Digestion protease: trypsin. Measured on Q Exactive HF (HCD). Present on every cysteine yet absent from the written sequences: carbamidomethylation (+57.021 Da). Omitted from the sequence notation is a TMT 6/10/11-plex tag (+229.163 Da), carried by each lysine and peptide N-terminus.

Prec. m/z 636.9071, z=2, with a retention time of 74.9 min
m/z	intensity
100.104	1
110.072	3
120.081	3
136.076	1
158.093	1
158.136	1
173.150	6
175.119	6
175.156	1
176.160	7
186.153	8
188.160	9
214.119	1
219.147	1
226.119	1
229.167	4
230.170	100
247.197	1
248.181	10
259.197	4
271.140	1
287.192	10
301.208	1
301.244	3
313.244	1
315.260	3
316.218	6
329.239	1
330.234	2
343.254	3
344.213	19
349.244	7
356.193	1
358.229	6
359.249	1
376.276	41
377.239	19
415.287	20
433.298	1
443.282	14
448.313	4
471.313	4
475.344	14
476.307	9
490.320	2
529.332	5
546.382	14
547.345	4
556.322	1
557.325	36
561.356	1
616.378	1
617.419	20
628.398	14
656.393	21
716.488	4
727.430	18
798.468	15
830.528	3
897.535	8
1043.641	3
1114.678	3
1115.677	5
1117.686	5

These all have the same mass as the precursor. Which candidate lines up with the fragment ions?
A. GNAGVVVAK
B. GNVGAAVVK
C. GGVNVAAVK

Answer: C

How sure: almost certain, 99%
Peak labels: internal VN 214.119, intact tag 230.170, a1 259.197, internal GVN 271.140, b1 287.192, a2 316.218, b2 344.213, internal NVAA 356.193, y1-17 359.249, y1 376.276, a3 415.287, b3 443.282, y2 475.344, a4 529.332, y3 546.382, b4 557.325, y4 617.419, precursor-17^2 628.398, b5 656.393, y5 716.488, b6 727.430, b7 798.468, y6 830.528, b8 897.535